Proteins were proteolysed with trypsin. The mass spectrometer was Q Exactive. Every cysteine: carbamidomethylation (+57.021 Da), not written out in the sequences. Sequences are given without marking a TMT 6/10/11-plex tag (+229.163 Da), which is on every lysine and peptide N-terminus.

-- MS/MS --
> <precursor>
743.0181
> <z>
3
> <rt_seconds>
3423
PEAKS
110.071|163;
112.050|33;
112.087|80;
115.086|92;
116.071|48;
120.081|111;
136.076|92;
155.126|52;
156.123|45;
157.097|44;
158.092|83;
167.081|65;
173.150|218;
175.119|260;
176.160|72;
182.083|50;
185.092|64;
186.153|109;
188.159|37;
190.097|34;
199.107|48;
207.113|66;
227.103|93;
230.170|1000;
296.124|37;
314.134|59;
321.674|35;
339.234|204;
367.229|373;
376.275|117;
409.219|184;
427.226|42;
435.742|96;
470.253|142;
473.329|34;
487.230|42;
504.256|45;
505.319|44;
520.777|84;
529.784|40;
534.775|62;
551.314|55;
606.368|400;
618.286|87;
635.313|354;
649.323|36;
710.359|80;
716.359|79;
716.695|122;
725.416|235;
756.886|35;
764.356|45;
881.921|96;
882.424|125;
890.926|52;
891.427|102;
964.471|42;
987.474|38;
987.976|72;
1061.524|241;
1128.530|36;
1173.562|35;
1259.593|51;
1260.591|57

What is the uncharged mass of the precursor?
By the relation M = (m/z − 1.00728) × 3, M is 2226.032 Da.

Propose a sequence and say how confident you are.
HPSYRS[Phospho]EPSLEPESFR (0.99)

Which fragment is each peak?
230.17 = tag ion | 367.23 = b1+ | 635.31 = y5+ | 175.12 = y1+ | 1061.52 = y9+ | 339.23 = a1+ | 409.22 = y3+ | 110.07 = immonium H | 470.25 = b6-H3PO4++ | 882.42 = y15-H3PO4++ isotope | 120.08 = immonium F | 881.92 = y15-H3PO4++ | 435.74 = b5++ | 227.10 = internal EP | 136.08 = immonium Y | 618.29 = y5-NH3+ | 158.09 = y1-NH3+ | 112.09 = immonium R-NH3 | 710.36 = prec-H3PO4+++ | 167.08 = internal PS-H2O | 185.09 = internal PS | 534.78 = b7-H3PO4++ | 314.13 = internal EPS | 1260.59 = y11-H3PO4+ isotope | 551.31 = b3+ | 1259.59 = y11-H3PO4+ | 199.11 = internal EP-CO | 764.36 = y6+ | 504.26 = internal PSYR | 157.10 = internal PS-CO | 964.47 = y8+ | 427.23 = b5-NH3++ | 296.12 = internal EPS-H2O

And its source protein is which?
Palmitoyltransferase ZDHHC5 (ZDHHC5, Q9C0B5), residues 393 to 408.

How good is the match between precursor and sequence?
Calculation gives m/z 743.0176, hence an error of +0.7 ppm.

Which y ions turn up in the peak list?
y1, y3, y5, y6, y8 and y9.